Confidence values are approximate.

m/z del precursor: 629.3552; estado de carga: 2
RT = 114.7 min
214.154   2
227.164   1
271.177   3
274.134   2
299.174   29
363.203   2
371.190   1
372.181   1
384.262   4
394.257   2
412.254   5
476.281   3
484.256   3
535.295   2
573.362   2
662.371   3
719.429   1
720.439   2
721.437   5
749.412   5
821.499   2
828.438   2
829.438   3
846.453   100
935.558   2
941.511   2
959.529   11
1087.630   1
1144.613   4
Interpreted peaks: a3 271.177, b3 299.174, y3 363.203, a4 384.262, b4 412.254, y4 476.281, int(LPSW) 484.256, y9-H2O++ 535.295, y5 662.371, y7-H2O 828.438, y7 846.453, y8-H2O 941.511, y8 959.529, y10 1144.613
Match: LGQLPSWLSTR - very strong
Mods: none
Calculated mass: 1256.6877 Da
Precursor error: +6.5 ppm
Bond coverage: 6 of 10
Measured neutral mass: 1256.696 Da

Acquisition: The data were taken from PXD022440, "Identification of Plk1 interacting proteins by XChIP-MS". The specimen is from Xenopus laevis. The sample: material: chromatin immunoprecipitate from sperm nuclei replicated in egg extract; extract: formaldehyde cross-linked chromatin immunoprecipitation, in-gel tryptic digest. Proteins were subjected to digestion with trypsin. The mass spectrometer used for acquisition was TripleTOF 4600.